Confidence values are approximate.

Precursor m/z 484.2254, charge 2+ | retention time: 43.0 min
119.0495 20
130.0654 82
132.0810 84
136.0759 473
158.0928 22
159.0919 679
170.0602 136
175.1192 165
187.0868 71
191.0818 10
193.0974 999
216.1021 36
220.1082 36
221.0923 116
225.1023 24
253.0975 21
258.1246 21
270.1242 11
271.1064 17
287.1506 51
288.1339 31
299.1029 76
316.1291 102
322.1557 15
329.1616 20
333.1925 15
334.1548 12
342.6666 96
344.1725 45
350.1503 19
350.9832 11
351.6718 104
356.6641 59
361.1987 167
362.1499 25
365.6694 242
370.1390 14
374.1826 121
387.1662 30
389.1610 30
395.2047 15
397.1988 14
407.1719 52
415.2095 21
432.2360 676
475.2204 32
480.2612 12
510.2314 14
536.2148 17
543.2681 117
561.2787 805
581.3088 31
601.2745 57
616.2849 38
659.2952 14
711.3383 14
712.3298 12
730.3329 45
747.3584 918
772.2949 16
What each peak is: 175.1192 is y1 +R, 361.1987 is y2 +W, 432.2360 is y3 +A, 561.2787 is y4 +E, 747.3584 is y5 +W, 374.1826 is y5 2+, 221.0923 is b2 +GY, 407.1719 is b3 +W, 536.2148 is b4 +E, 158.0928 is y1-NH3, 344.1725 is y2-NH3, 415.2095 is y3-NH3, 543.2681 is y4-H2O, 730.3329 is y5-NH3, 365.6694 is y5-NH3 2+, 389.1610 is b3-H2O, 193.0974 is a2, 475.2204 is p-H2O 2+, 258.1246 is internal AW, 288.1339 is internal WE-CO, 316.1291 is internal WE, 322.1557 is internal YW-CO, 350.1503 is internal YW, 387.1662 is internal WEA, 136.0759 is Imm-Y, 159.0919 is Imm-W
Peptide matches: {"GYWEAWR": "99%"}
Theoretical neutral mass: 966.4348 Da; Neutral mass: 966.436 Da; Stretches of unproven order: G1-Y2

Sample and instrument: Taxonomy: Homo sapiens. The data were collected using HCD fragmentation.